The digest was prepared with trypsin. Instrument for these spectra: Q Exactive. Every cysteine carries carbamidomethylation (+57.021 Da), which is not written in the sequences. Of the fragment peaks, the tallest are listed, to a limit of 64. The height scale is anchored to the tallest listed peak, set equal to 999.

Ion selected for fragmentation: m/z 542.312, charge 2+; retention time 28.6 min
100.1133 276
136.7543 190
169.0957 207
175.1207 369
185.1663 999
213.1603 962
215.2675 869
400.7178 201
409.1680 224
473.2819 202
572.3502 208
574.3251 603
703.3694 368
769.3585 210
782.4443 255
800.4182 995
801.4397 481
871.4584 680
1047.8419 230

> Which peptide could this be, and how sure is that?
VLAPESLAQR (99%)

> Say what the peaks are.
175.1207 → y(1)
574.3251 → y(5)
703.3694 → y(6)
800.4182 → y(7)
400.7178 → y(7)++
871.4584 → y(8)
213.1603 → b(2)
185.1663 → a(2)
169.0957 → int AP

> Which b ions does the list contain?
b2.